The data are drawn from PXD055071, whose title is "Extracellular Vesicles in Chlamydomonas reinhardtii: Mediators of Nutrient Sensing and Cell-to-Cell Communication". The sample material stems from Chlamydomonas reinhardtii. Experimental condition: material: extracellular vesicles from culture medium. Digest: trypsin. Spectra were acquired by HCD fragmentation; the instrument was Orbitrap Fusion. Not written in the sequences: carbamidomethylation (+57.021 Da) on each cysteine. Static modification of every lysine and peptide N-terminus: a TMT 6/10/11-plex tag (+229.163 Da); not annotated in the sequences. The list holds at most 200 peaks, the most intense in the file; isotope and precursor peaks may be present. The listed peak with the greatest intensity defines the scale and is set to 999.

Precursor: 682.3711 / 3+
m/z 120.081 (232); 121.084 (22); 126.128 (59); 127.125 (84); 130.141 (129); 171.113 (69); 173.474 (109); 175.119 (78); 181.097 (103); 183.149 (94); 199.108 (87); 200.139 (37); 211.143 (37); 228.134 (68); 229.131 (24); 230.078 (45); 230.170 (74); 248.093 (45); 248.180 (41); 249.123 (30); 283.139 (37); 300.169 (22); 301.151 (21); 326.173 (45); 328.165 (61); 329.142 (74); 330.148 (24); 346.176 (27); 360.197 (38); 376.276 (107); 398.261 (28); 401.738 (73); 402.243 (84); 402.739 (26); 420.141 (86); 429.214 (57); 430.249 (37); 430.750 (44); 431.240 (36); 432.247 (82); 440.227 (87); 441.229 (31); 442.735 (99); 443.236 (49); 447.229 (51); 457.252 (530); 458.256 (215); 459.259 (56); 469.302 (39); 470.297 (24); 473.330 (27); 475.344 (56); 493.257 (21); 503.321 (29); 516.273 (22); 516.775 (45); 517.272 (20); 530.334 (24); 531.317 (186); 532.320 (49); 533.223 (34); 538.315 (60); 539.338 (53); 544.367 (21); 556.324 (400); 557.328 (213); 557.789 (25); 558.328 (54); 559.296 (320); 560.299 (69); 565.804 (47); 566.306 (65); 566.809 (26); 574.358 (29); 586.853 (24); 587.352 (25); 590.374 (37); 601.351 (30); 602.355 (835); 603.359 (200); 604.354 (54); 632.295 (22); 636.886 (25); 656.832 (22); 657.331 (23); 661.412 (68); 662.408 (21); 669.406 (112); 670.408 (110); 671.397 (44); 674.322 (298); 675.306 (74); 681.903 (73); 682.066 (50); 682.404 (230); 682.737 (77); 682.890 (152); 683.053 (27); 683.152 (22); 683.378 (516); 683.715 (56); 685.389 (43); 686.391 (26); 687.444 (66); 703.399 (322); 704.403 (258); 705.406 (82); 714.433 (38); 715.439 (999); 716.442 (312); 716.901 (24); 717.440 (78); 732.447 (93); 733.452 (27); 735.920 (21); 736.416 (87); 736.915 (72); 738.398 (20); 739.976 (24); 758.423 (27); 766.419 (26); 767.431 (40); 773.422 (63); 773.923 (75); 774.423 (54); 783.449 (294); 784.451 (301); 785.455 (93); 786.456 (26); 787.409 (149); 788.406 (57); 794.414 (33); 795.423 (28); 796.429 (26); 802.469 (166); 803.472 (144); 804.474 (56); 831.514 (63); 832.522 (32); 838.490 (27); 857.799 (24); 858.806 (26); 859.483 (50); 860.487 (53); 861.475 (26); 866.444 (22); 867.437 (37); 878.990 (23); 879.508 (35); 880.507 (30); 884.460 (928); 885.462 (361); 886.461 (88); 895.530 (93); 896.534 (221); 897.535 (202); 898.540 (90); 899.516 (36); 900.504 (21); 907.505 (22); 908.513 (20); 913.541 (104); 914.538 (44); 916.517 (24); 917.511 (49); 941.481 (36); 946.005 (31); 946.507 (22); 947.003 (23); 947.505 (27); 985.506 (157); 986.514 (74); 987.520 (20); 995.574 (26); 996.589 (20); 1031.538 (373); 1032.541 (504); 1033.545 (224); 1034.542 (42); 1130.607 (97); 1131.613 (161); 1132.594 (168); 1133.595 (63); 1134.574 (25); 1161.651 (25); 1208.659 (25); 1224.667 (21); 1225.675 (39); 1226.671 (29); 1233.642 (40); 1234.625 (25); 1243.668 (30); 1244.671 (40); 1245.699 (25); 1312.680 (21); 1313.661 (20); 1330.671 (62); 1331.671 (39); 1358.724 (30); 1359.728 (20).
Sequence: AMVAIPTFTPIDGAAGGAR
Certainty: almost certain, 99%
Next best: nothing close
Chemical formula: C88[13C]4H150N23[15N]O26S; Explained intensity: 41%; Bond coverage: 13 of 18; Protein's organism: Chlamydomonas reinhardtii; Neutral mass: 2044.091 Da
Peak labels: y(1) 175.119; y(4) 360.197; y(5) 431.240; y(7) 559.296; y(8) 674.322; y(9) 787.409; y(10) 884.460; y(10)(2+) 442.735; y(11) 985.506; y(11)(2+) 493.257; y(14) 1330.671; b(2) 432.247; b(3) 531.317; b(4) 602.355; b(5) 715.439; b(7) 913.541; b(9) 1161.651; y(2)-NH3 229.131; y(10)-H2O 866.444; y(10)-NH3 867.437; y(12)-H2O(2+) 557.789; y(14)-H2O 1312.680; y(14)-NH3 1313.661; y(14)-H2O(2+) 656.832; y(14)-NH3(2+) 657.331; b(7)-H2O 895.530; a(3) 503.321; a(4) 574.358; a(5) 687.444; internal-VA 171.113; internal-PT-H2O 181.097; internal-IP-CO 183.149; internal-PT 199.108; internal-IP 211.143; internal-TF 249.123; internal-PID 326.173; internal-PTF-H2O 328.165; internal-PTF 346.176; internal-IPTF 459.259; Imm-F 120.081; whole tag 230.170; tag reporter 126.128; tag reporter 127.125; tag reporter 130.141; Imm-F isotope 121.084; y(10)(2+) isotope 443.236; b(3) isotope 532.320; y(7) isotope 560.299; b(4) isotope 603.359; b(5) isotope 716.442; b(5) 2nd isotope 717.440; y(9) isotope 788.406; y(10) isotope 885.462; y(10) 2nd isotope 886.461; b(7) isotope 914.538; y(11) isotope 986.514; y(11) 2nd isotope 987.520; y(14) isotope 1331.671